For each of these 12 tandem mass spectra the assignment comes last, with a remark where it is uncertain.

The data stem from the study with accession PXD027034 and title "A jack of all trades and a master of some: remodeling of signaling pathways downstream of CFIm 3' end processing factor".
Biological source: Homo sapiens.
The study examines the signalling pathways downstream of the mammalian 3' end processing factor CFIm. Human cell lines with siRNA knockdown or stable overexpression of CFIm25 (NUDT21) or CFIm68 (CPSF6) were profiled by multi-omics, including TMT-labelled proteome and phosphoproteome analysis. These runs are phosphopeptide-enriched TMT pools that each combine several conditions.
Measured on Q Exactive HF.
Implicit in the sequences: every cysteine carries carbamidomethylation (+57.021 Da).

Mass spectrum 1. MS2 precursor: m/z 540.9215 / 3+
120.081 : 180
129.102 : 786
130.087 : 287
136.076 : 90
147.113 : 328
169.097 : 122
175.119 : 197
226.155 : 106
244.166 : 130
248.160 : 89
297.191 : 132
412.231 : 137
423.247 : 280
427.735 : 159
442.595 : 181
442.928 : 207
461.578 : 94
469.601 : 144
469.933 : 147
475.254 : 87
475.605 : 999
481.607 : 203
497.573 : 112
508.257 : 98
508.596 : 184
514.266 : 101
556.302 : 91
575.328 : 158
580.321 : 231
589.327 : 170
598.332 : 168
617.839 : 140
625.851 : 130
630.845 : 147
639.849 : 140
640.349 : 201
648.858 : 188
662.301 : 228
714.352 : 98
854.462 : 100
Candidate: unknown

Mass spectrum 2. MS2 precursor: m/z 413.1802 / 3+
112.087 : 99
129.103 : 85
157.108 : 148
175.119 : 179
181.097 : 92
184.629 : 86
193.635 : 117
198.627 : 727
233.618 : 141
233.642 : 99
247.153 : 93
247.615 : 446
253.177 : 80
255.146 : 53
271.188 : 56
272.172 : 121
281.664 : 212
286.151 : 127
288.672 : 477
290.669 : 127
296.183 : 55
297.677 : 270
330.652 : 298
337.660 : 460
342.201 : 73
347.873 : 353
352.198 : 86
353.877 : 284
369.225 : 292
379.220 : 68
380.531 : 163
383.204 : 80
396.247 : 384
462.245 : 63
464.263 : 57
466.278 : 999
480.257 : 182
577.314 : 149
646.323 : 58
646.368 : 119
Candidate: not identified

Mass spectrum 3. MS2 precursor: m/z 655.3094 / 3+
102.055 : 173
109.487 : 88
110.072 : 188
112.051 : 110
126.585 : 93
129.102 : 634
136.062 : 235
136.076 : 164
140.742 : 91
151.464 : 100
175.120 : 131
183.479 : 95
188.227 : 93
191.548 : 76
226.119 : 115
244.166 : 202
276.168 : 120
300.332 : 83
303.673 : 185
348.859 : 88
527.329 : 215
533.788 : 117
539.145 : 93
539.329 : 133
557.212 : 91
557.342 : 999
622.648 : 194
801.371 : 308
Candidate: unassigned

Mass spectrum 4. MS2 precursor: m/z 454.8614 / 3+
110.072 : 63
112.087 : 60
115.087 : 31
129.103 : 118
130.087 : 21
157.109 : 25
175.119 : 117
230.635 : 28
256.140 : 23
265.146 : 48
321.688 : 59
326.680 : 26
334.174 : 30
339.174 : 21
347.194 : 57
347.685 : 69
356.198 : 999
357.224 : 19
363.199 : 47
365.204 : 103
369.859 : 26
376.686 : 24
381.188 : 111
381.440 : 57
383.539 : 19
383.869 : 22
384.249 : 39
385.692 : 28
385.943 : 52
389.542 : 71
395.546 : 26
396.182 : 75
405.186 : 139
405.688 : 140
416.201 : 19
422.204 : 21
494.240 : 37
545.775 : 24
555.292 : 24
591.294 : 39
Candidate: none found

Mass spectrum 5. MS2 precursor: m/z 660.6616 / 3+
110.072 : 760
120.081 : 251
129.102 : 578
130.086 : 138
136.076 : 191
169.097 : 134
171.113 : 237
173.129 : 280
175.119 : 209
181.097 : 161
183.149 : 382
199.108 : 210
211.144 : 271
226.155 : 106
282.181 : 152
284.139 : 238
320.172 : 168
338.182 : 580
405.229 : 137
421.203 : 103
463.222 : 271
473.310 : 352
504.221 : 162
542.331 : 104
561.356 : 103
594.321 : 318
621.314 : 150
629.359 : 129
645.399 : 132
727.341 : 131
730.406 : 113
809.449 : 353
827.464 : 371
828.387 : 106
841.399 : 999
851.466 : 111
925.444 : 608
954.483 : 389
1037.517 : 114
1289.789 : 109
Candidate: SLHPWYGITPTSS(+79.97)PKTK
Estimated probability: 0.95
Protein: MICAL-like protein 1 (MICALL1, Q8N3F8)
Annotation: b7 at 841.399; imm. H at 110.072; y8 at 925.444; b3 at 338.182; y1-18 at 129.102; b8 at 954.483; y8-98 at 827.464; y4 at 473.310; a2 at 173.129; y8^2 at 463.222; internal PW at 284.139; internal GI at 171.113; internal TP at 199.108; imm. Y at 136.076; b3-18 at 320.172; internal PWYG at 504.221; internal TP-18 at 181.097; b5 at 621.314; y1-17 at 130.086; y6 at 727.341; y6-98 at 629.359; b9-18 at 1037.517; y7-98 at 730.406; internal PK at 226.155; y7 at 828.387; y5-98 at 542.331; b7^2 at 421.203

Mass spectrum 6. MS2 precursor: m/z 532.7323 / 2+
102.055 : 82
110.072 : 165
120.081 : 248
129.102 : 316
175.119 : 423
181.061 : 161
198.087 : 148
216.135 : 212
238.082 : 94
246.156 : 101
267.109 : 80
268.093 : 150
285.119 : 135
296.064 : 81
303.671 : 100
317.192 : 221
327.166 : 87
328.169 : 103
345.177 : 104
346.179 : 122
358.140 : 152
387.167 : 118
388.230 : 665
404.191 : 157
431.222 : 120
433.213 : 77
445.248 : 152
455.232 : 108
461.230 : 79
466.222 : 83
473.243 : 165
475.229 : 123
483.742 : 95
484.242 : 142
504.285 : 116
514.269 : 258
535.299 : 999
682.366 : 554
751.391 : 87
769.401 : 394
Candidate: S(+79.97)QSFFAAAR
Estimated probability: 0.99
Protein: Insulin receptor substrate 4 (IRS4, O14654)
Annotation: y5 at 535.299; y4 at 388.230; y6 at 682.366; y1 at 175.119; y7 at 769.401; imm. F at 120.081; y3 at 317.192; b2-98 at 198.087; b3-98 at 285.119; y2 at 246.156; parent-98^2 at 483.742; y7-18 at 751.391; b2 at 296.064

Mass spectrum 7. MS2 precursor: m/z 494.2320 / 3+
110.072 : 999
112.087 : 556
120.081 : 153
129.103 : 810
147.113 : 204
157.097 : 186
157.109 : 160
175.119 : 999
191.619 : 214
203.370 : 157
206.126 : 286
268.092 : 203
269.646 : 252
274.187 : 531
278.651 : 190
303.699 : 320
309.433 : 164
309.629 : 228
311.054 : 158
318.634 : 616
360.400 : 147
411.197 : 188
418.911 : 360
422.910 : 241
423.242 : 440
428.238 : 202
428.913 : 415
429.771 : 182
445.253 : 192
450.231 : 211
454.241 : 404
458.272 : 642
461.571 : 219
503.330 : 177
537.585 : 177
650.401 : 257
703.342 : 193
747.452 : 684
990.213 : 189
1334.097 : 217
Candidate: RRS(+79.97)SS(+79.97)PFLSKR
Estimated probability: 0.75
Lower-ranked matches: RRSS(+79.97)S(+79.97)PFLSKR, probability 0.15; RRS(+79.97)S(+79.97)SPFLSKR, probability 0.10
Protein: Cyclin-dependent kinase 12 (CDK12, Q9NYV4)
Annotation for the leading candidate: y1 at 175.119; y6 at 747.452; b5-98^2 at 318.634; imm. R-17 at 112.087; y5 at 650.401; parent-98^3 at 461.571; b3-98^2 at 191.619; y4 at 503.330; b2^2 at 157.109; imm. F at 120.081

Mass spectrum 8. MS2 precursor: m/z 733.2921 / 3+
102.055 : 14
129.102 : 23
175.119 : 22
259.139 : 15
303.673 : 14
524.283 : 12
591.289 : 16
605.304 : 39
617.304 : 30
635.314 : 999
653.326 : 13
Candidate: no peptide assigned

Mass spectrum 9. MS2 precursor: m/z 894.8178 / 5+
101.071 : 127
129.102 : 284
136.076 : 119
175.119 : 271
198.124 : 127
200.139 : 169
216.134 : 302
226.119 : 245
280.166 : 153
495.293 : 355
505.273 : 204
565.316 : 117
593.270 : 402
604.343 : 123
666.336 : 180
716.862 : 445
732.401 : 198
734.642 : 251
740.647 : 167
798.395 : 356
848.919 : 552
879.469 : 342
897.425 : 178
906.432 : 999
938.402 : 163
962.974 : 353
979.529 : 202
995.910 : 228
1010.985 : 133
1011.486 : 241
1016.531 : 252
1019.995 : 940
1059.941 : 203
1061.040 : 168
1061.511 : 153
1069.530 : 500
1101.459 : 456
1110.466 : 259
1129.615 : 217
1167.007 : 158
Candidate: SKS(+79.97)PLPPEEEAKDEEEDQTLVNLDTYTSDLHFQVSKDR
Estimated probability: 0.95
Protein: Heterogeneous nuclear ribonucleoprotein U-like protein 2 (HNRNPUL2, Q1KMD3)
Annotation: y15^2 at 906.432; y17^2 at 1019.995; y14^2 at 848.919; y18^2 at 1069.530; b19-18^2 at 1101.459; y12^2 at 716.862; b5 at 593.270; y13^2 at 798.395; b5-98 at 495.293; y16^2 at 962.974; y7 at 879.469; b2 at 216.134; y1 at 175.119; b19^2 at 1110.466; y8 at 1016.531; y17-17^2 at 1011.486; b17^2 at 995.910; y9 at 1129.615; y4 at 505.273; b18^2 at 1059.941; y6 at 732.401; y11^2 at 666.336; y15-18^2 at 897.425; internal AK at 200.139; b19^3 at 740.647; b16^2 at 938.402; b20^2 at 1167.007; b2-18 at 198.124; imm. Q at 101.071; y5 at 604.343; imm. Y at 136.076

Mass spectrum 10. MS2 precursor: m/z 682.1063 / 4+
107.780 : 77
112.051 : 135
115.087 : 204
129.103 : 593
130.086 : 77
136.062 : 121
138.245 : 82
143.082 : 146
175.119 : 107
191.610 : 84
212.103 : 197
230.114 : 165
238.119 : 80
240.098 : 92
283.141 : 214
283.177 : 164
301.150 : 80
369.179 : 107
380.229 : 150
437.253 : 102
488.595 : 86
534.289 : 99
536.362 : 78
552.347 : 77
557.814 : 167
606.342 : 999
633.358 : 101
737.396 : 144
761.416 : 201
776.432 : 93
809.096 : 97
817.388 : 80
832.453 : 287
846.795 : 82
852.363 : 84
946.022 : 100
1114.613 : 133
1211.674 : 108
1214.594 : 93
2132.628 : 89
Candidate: no confident match

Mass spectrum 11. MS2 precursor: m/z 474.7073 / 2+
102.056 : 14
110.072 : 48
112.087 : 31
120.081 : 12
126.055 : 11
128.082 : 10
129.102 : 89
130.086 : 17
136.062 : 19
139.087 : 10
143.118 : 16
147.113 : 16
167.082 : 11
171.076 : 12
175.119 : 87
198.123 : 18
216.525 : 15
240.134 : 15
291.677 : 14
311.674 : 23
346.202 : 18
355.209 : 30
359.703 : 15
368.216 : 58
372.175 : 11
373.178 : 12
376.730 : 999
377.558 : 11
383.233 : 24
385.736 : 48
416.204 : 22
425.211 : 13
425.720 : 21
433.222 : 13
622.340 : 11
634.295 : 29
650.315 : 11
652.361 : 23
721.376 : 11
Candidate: no peptide assigned

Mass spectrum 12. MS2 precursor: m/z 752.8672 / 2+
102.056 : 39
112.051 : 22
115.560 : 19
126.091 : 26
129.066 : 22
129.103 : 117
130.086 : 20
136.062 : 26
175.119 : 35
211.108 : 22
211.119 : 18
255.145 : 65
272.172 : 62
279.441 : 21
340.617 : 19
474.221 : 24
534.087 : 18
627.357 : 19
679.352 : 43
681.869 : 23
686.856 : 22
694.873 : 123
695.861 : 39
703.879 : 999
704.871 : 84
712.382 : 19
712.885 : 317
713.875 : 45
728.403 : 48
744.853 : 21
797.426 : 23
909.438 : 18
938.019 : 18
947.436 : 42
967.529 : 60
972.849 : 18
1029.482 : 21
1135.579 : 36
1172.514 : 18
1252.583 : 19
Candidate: unknown